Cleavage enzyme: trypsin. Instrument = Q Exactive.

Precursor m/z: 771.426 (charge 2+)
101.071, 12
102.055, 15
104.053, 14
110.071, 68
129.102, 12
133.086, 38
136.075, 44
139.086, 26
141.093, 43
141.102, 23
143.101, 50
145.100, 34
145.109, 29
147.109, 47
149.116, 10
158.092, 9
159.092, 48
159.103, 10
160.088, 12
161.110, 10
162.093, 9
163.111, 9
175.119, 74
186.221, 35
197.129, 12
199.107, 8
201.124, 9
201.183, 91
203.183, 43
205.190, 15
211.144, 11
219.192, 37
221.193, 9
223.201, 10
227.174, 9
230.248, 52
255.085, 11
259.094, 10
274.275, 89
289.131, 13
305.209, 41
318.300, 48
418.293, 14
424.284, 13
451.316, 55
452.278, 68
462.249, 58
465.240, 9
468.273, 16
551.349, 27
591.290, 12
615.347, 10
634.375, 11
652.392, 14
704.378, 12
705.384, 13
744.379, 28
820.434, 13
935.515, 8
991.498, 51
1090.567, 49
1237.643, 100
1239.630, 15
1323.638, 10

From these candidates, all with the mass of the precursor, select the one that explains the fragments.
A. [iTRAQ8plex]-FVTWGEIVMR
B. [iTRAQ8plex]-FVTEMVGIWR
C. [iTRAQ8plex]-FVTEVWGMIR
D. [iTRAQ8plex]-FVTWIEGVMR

Pick D, [iTRAQ8plex]-FVTWIEGVMR. A count of matched b and y ions gives 7 for A, 6 for B, 6 for C and 9 for D.

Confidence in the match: very strong, 99%
Peaks accounted for:
- 175.119: y1
- 452.278: b1
- 462.249: y4
- 991.498: y8
- 1090.567: y9
- 159.092: Imm-W
- 305.209: whole tag
- 551.349: b2
- 102.055: Imm-E
- 652.392: b3
- 104.053: Imm-M
- 424.284: a1
- 289.131: y2-NH3
- 704.378: y6
- 591.290: y5
- 634.375: b3-H2O
- 158.092: y1-NH3